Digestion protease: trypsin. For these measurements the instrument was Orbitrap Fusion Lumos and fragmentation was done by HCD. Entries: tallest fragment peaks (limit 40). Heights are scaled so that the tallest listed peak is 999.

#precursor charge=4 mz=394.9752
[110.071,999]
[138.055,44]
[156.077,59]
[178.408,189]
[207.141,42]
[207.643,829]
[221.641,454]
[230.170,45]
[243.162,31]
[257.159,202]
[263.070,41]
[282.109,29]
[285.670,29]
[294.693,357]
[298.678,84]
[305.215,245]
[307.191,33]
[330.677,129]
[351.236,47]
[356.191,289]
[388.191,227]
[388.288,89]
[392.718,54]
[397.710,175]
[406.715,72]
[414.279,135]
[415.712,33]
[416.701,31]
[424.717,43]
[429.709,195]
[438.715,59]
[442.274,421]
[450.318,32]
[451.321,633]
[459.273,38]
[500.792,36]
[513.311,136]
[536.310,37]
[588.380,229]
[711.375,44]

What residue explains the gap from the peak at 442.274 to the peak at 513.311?
The distance between the peaks is 71.037, which fits the residue mass of alanine (A), 71.037.

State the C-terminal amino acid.
Lysine (K)

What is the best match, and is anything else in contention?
{"(tmtpro)-HAM(ox)DTLHK(tmtpro)": "99%"}

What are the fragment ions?
Imm-H: 110.071
b1++: 221.641
b2++: 257.159
int. M(ox)D: 263.070
y2++: 294.693
tag ion: 305.215
b3++: 330.677
y3++: 351.236
b4++: 388.191
a1+: 414.279
b5-H2O++: 429.709
b5++: 438.715
b1+: 442.274
y1+: 451.321
y5++: 459.273
b2+: 513.311
y2+: 588.380
b4-CH4SO+: 711.375

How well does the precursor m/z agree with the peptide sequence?
The theoretical value, m/z 394.9745, yields a relative error of +1.8 ppm.